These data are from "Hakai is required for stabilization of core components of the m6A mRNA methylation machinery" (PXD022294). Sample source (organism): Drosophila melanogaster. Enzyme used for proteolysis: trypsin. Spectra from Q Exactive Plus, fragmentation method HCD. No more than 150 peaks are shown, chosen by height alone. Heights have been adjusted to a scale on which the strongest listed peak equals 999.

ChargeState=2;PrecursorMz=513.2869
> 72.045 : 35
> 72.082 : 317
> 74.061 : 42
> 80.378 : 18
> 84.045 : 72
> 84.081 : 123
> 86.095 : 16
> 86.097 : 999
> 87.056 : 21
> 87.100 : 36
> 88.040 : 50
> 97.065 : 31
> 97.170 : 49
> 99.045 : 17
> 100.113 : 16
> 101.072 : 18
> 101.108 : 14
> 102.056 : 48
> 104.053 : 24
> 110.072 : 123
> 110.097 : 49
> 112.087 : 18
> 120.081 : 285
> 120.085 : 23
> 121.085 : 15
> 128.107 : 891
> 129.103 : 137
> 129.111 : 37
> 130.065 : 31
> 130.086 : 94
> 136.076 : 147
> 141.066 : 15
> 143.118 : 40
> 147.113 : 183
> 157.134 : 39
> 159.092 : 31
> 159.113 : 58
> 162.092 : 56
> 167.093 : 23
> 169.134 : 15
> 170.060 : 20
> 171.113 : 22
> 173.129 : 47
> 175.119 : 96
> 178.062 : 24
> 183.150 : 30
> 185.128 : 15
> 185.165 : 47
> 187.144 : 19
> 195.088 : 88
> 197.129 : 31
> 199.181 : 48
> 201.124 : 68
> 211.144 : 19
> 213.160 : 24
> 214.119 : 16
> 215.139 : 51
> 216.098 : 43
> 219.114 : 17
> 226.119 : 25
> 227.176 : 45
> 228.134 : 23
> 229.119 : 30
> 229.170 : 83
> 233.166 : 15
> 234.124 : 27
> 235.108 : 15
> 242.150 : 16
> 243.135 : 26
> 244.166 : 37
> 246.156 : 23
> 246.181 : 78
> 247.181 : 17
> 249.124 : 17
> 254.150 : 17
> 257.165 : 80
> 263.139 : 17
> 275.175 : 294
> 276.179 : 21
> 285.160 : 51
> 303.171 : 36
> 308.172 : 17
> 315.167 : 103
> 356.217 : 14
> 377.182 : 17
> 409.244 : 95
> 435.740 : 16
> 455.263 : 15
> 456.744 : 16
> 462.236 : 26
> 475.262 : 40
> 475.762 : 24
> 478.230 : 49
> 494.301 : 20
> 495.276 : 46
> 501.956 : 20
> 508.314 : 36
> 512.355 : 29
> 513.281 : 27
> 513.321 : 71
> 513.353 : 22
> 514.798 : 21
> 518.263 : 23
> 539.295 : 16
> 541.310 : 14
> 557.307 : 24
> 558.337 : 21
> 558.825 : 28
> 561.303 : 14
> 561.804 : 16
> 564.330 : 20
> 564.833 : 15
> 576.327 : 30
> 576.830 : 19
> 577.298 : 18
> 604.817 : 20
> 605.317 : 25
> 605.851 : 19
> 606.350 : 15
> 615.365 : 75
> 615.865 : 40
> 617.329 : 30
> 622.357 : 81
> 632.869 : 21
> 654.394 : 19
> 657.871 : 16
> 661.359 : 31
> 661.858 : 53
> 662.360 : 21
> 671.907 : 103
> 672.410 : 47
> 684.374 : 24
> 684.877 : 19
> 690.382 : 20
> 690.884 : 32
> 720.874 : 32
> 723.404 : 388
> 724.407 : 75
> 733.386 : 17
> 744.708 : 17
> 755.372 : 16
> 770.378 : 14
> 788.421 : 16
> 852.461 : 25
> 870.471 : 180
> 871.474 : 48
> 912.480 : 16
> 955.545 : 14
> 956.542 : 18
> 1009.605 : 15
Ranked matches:
1) (ac)-LFTNVYVK | 0.85
Modifications: acetylation on the N-terminus | Molecular formula: C50H76N10O13 | Mass error: -0.1 ppm | Share of listed intensity explained: 60% | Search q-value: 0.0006 | Measured neutral mass: 1024.559 Da | Order not fixed by the main ion series: none
Fragment matches:
| m/z | ion |
|---|---|
| 72.082 | imm(V) |
| 74.061 | imm(T) |
| 84.081 | imm(K-NH3) |
| 86.097 | imm(L/I) |
| 87.056 | imm(N) |
| 87.100 | imm(L/I) M+1 |
| 101.108 | imm(K) |
| 120.081 | imm(F) |
| 121.085 | imm(F) M+1 |
| 128.107 | a1 |
| 129.103 | y1-H2O |
| 129.111 | a1 M+1 |
| 130.086 | y1-NH3 |
| 136.076 | imm(Y) |
| 147.113 | y1 |
| 214.119 | internal NV |
| 216.098 | internal TN |
| 246.181 | y2 |
| 249.124 | internal FT |
| 263.139 | internal VY |
| 275.175 | a2 |
| 276.179 | a2 M+1 |
| 285.160 | b2-H2O |
| 303.171 | b2 |
| 315.167 | internal TNV |
| 377.182 | internal NVY |
| 409.244 | y3 |
| 435.740 | y7 2+ |
| 462.236 | internal FTNV |
| 478.230 | internal TNVY |
| 508.314 | y4 |
| 518.263 | b4 |
| 617.329 | b5 |
| 622.357 | y5 |
| 723.404 | y6 |
| 724.407 | y6 M+1 |
| 852.461 | y7-H2O |
| 870.471 | y7 |
| 871.474 | y7 M+1 |